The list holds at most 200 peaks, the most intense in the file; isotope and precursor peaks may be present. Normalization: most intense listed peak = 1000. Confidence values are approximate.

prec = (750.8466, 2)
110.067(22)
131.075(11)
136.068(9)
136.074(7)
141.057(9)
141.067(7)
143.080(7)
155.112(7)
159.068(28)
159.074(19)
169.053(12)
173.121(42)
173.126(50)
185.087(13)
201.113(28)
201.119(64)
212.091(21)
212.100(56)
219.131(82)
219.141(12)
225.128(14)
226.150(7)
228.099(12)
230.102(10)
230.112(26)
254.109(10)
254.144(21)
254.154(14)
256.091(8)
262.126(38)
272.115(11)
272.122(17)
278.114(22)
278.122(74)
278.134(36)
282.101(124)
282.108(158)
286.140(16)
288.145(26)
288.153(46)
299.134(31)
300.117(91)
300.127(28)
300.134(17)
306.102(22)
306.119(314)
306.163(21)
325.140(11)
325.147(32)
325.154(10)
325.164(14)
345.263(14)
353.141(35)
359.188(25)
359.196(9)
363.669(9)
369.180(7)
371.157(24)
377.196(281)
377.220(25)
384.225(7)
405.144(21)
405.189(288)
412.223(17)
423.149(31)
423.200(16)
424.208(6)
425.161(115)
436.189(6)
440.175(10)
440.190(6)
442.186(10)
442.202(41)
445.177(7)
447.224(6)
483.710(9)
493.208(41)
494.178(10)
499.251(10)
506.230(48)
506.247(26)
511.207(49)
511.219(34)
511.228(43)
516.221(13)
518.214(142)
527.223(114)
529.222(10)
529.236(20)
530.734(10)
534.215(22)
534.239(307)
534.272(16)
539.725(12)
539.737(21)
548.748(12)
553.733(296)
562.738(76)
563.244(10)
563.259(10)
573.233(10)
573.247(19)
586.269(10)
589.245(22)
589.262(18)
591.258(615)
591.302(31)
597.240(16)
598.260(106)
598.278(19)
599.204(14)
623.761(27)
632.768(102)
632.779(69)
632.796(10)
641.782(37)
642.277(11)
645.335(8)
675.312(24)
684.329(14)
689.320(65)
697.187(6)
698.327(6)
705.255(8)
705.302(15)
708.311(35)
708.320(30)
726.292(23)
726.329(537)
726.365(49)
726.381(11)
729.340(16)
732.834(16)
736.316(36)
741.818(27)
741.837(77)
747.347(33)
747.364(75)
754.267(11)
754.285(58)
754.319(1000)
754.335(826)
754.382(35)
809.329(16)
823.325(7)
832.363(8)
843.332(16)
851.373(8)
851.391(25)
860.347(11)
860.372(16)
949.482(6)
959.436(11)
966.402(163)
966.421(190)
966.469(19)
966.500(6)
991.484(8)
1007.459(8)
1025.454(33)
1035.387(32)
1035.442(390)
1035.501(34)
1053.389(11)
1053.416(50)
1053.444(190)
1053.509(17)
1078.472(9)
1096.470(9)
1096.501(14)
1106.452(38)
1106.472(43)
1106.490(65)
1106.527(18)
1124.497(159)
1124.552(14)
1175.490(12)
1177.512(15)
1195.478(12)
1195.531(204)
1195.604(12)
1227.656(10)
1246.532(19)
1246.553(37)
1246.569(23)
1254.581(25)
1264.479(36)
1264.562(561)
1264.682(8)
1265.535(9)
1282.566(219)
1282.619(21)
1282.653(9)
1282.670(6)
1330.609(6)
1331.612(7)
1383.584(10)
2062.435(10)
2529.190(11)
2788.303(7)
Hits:
  (pyro)-QGHVEGYPDSAASLS | confident
Chemical formula: C64H93N17O25 | Mass error: +17.2 ppm | Matched intensity: 64% | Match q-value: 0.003 | Source protein: Disintegrin and metalloproteinase domain-containing protein 8 (ADAM8, P78325) | Location: 108-122 | Taxon: Homo sapiens | Order taken from the database: Q1-H3
Fragment assignments: 219.131 -> y2 | 306.163 -> y3 | 377.196 -> y4 | 747.347 -> y8 | 1096.501 -> y11 | 306.119 -> b3 | 405.189 -> b4 | 534.239 -> b5 | 591.258 -> b6 | 754.319 -> b7 | 851.391 -> b8 | 966.402 -> b9 | 483.710 -> b9^2 | 1053.416 -> b10 | 527.223 -> b10^2 | 1124.497 -> b11 | 562.738 -> b11^2 | 1195.531 -> b12 | 598.260 -> b12^2 | 1282.566 -> b13 | 641.782 -> b13^2 | 698.327 -> b14^2 | 201.119 -> y2-H2O | 288.153 -> y3-H2O | 359.188 -> y4-H2O | 729.340 -> y8-H2O | 1078.472 -> y11-H2O | 516.221 -> b5-H2O | 573.247 -> b6-H2O | 736.316 -> b7-H2O | 1035.442 -> b10-H2O | 518.214 -> b10-H2O^2 | 1106.452 -> b11-H2O | 553.733 -> b11-H2O^2 | 1177.512 -> b12-H2O | 589.245 -> b12-H2O^2 | 1264.562 -> b13-H2O | 1265.535 -> b13-NH3 | 632.768 -> b13-H2O^2 | 689.320 -> b14-H2O^2 | 141.067 -> a2 | 278.122 -> a3 | 506.247 -> a5 | 563.259 -> a6 | 726.329 -> a7 | 1096.470 -> a11 | 741.837 -> parent-H2O^2 | 143.080 -> AA internal | 159.074 -> SA internal | 212.100 -> SAA-H2O internal | 230.112 -> SAA internal | 282.108 -> PDS-H2O internal | 286.140 -> VEG internal | 300.117 -> PDS internal | 371.157 -> PDSA internal | 423.200 -> GHVE internal | 442.202 -> PDSAA internal | 529.222 -> PDSAAS internal | 136.074 -> imm(Y) | 424.208 -> GHVE internal 13C | 563.244 -> b11^2 13C | 642.277 -> b13^2 13C

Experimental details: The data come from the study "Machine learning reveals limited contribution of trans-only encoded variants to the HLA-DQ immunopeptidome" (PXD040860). Material from Homo sapiens was analysed. Conditions of this sample: run type: fraction series; strain: IHW09061; material: HLA-homozygous B lymphoblastoid cells; medium: RPMI with 15% fetal bovine serum and sodium pyruvate; extract: HLA-DQ-bound peptides (SPVL3 antibody affinity eluate); fraction: RP-HPLC fraction 18. Keep in mind that nobody digested this sample with a protease before measuring it. The instrument in this experiment was TripleTOF 5600.